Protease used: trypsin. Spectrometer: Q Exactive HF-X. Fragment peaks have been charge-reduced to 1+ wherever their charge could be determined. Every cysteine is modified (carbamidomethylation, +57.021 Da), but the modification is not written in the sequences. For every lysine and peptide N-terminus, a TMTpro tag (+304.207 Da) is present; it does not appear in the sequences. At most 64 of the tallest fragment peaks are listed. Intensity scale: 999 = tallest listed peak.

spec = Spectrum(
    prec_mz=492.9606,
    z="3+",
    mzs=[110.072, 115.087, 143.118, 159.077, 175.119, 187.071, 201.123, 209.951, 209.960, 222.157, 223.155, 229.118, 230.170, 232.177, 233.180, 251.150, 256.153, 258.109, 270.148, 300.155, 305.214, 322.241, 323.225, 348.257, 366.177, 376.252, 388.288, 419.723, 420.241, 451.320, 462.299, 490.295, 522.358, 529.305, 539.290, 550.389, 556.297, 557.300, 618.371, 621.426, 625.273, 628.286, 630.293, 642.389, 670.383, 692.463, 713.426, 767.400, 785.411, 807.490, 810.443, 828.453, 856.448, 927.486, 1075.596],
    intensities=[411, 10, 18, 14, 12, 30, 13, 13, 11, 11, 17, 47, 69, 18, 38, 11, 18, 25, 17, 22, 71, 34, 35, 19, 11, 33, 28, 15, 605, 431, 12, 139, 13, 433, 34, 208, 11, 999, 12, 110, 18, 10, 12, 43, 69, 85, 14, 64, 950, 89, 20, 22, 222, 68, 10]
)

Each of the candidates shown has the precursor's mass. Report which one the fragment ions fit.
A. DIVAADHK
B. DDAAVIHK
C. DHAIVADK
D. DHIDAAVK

Best fit: D

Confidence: secure
Assigned peaks: 557.300: b2+; 785.411: b4+; 420.241: b1+; 451.320: y1+; 110.072: Imm-H; 856.448: b5+; 550.389: y2+; 621.426: y3+; 807.490: y5+; 692.463: y4+; 305.214: intact tag; 670.383: b3+; 927.486: b6+; 767.400: b4-H2O+; 229.118: internal ID; 642.389: a3+; 539.290: b2-H2O+; 187.071: internal DA; 258.109: internal DAA; 300.155: internal IDA; 828.453: a5+; 270.148: b2-H2O++; 223.155: internal HI-CO; 419.723: b5-H2O++; 159.077: internal DA-CO; 201.123: internal ID-CO; 251.150: internal HI; 366.177: internal HID